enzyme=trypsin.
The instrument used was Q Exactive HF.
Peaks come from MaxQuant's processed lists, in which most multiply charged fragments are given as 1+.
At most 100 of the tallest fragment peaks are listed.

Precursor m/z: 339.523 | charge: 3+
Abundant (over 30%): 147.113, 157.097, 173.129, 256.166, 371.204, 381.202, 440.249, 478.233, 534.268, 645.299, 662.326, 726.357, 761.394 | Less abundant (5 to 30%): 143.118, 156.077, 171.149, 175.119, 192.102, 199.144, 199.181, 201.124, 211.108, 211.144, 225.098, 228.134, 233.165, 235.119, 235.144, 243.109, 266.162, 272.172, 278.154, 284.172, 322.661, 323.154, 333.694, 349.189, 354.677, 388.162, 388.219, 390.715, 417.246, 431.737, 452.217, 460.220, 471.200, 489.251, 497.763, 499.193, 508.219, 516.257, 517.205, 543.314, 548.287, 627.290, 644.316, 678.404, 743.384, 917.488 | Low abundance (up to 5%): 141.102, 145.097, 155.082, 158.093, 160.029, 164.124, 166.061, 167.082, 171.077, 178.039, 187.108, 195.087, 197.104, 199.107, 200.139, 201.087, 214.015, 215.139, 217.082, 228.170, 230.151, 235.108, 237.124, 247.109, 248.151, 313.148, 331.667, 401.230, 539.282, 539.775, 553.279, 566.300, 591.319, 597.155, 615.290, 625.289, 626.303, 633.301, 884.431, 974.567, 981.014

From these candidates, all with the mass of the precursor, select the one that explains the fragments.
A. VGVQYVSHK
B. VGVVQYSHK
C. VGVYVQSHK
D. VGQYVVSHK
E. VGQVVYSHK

VGVVQYSHK (B).

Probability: 99%
Interpreted peaks: 147.113 (y1), 284.172 (y2), 371.204 (y3), 534.268 (y4), 662.326 (y5), 331.667 (y5++), 761.394 (y6), 381.202 (y6++), 917.488 (y8), 157.097 (b2), 256.166 (b3), 266.162 (y2-H2O), 516.257 (y4-H2O), 644.316 (y5-H2O), 645.299 (y5-NH3), 322.661 (y5-H2O++), 323.154 (y5-NH3++), 743.384 (y6-H2O), 228.170 (a3), 171.149 (internal-VV-CO), 197.104 (internal-SH-CO), 199.144 (internal-VV), 200.139 (internal-VQ-CO), 225.098 (internal-SH), 228.134 (internal-VQ), 388.162 (internal-YSH), 478.233 (internal-VQYS)